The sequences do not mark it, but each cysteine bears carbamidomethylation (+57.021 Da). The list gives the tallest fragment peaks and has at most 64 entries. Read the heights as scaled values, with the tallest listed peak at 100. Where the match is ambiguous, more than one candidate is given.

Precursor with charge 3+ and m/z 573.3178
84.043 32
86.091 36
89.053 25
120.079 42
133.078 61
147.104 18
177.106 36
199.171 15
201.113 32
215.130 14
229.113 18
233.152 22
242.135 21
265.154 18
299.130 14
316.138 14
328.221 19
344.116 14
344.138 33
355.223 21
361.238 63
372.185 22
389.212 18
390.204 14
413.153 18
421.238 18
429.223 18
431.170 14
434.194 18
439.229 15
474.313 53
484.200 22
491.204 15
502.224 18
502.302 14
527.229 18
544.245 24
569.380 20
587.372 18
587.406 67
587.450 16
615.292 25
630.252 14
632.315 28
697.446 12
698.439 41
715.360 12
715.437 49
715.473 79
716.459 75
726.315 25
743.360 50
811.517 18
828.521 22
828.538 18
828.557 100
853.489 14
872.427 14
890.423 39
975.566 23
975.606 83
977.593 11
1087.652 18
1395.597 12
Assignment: IDDLSAQFLQIITLK
Match confidence: 90%
Modifications: none; Chemical formula: C79H132N18O24; Calculated monoisotopic mass: 1716.9662 Da; Share of listed intensity explained: 44%; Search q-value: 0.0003; Protein match: Transcription-repair-coupling factor (mfd, O26066); Position in protein: 928-942
Ion assignments:
84.043  immonium Q-NH3
120.079  immonium F
229.113  b2+
328.221  IIT internal
344.138  b3+
361.238  y3+
502.302  FLQI internal
587.406  y5+
615.292  b6+
697.446  y6-H2O+
698.439  y6-NH3+
715.360  a7+
715.473  y6+
726.315  b7-NH3+
743.360  b7+
811.517  y7-NH3+
828.557  y7+
872.427  b8-H2O+
890.423  b8+
975.606  y8+

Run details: Sample details: organism: Helicobacter pylori. Digestion protease: trypsin.